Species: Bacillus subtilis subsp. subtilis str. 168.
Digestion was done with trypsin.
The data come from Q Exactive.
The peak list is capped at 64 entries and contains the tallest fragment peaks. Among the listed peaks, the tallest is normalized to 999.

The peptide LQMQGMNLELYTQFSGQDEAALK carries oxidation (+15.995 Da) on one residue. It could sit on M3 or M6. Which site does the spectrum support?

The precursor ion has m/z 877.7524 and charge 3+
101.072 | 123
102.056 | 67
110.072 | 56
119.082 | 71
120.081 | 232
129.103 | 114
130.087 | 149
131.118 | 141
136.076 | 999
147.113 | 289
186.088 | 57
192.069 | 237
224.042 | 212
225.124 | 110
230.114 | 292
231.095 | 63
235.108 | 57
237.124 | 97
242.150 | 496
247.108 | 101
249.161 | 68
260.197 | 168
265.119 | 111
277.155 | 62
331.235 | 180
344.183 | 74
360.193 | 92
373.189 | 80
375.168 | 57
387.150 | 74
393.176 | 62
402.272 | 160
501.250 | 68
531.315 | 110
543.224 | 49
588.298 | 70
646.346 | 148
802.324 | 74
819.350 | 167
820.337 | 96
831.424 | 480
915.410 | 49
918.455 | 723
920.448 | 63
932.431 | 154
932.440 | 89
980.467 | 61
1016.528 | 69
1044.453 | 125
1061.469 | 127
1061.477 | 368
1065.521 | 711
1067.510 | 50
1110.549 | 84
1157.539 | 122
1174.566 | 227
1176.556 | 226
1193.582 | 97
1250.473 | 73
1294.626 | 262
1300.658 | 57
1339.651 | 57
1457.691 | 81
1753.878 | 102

M6 bears the modification, and the peptide is LQMQGM[Oxidation]NLELYTQFSGQDEAALK. b3 at 373.189 and b4 at 501.250: consistent with M6, not with M3.

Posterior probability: 0.99
Matched peaks: imm. Q 101.072, imm. E 102.056, imm. F 120.081, y1-H2O 129.103, y1-NH3 130.087, imm. Y 136.076, y1 147.113, int. QG 186.088, b2-NH3 225.124, int. TQ 230.114, int. FS 235.108, int. YT-CO 237.124, b2 242.150, int. YT-H2O 247.108, int. LY-CO 249.161, y2 260.197, int. YT 265.119, int. LY 277.155, y3 331.235, b3 373.189, int. M[Oxidation]NL 375.168, int. DEAA 387.150, int. YTQ 393.176, y4 402.272, b4 501.250, y5 531.315, y6 646.346, b7-NH3 802.324, b7 819.350, y8 831.424, b8-NH3 915.410, y9 918.455, b8 932.431, b9-NH3 1044.453, b9 1061.477, y10 1065.521, b10-NH3 1157.539, b10 1174.566, y11-NH3 1176.556, y11 1193.582, y12 1294.626, y13 1457.691